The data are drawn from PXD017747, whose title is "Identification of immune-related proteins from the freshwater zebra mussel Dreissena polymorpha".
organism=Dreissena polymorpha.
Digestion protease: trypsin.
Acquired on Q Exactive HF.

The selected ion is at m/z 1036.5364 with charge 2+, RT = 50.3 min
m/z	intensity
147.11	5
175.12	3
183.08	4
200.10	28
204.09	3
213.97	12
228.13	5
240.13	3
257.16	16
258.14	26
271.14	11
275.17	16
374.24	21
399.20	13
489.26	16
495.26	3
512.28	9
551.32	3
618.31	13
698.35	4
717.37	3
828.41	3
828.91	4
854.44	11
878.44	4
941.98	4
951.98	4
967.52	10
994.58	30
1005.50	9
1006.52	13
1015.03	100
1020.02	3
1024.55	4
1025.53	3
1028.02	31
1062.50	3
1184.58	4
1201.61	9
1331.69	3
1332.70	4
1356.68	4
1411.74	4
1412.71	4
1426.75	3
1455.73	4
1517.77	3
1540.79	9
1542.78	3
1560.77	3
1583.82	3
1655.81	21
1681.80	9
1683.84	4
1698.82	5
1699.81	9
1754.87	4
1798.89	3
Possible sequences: {"AQAQIADRLGC[Carbamidomethyl]K[Carbamyl]VEDVQK": 0.90}
Theoretical neutral mass: 2071.0480 Da
Share of listed intensity explained: 51%
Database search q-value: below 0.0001
Observed mass: 2071.058 Da
Order taken from the database: A1-Q2, A6-D7
Annotated peaks: 147.11 = y1, 183.08 = b2-NH3, 200.10 = b2, 228.13 = internal-VQ, 257.16 = y2-H2O, 258.14 = y2-NH3, 271.14 = b3, 275.17 = y2, 374.24 = y3, 399.20 = b4, 489.26 = y4, 495.26 = b5-NH3, 512.28 = b5, 618.31 = y5, 698.35 = b7, 717.37 = y6, 828.91 = y14-NH3++, 854.44 = b8, 967.52 = b9, 1024.55 = b10, 1028.02 = precursor-NH3++, 1184.58 = b11, 1356.68 = y11-H2O, 1542.78 = y13-H2O, 1560.77 = y13, 1681.80 = b15-NH3, 1698.82 = b15, 1699.81 = b15 M+1